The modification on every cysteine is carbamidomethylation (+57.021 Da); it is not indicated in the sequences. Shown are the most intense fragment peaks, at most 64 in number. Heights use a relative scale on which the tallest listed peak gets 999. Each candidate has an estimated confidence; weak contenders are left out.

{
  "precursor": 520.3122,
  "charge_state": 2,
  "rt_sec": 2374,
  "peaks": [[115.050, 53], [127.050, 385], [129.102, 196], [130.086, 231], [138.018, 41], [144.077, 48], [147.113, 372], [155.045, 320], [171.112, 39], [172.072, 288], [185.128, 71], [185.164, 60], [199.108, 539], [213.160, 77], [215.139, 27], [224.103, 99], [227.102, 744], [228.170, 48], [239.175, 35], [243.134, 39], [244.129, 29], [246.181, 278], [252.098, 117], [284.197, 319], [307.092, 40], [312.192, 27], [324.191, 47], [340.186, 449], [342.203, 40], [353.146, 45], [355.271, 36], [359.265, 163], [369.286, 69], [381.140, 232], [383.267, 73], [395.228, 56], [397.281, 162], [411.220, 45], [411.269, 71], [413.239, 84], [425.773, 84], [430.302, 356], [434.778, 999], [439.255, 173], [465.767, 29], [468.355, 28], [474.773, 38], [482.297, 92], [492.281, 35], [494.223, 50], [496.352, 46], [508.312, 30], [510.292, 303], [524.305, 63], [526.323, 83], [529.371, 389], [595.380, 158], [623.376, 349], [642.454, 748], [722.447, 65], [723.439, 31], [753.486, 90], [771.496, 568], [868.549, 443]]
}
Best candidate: GNPELVALVK
Est. probability: 99%
Modified residues: none | Precursor error: +2.4 ppm | Bonds covered: 8 of 9 | Organism: Homo sapiens
Annotation: y1 (147.113) | y2 (246.181) | y3 (359.265) | y4 (430.302) | y5 (529.371) | y6 (642.454) | y7 (771.496) | y8 (868.549) | y8^2 (434.778) | b2 (172.072) | y1-H2O (129.102) | y1-NH3 (130.086) | y2-H2O (228.170) | y7-H2O (753.486) | y8-H2O^2 (425.773) | b2-NH3 (155.045) | b3-NH3 (252.098) | b4-NH3 (381.140) | b5-NH3 (494.223) | a2 (144.077) | int VA (171.112) | int AL (185.128) | int LV-CO (185.164) | int PE-CO (199.108) | int LV (213.160) | int EL-CO (215.139) | int PE (227.102) | int EL (243.134) | int LVA (284.197) | int ELV-H2O (324.191) | int PEL (340.186) | int ELV (342.203) | int VALV (383.267) | int LVAL (397.281) | int ELVA (413.239) | int PELV (439.255) | int PELVA (510.292) | int PELVAL (623.376)

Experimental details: Sampled organism(s): Homo sapiens. Fragmentation method: HCD.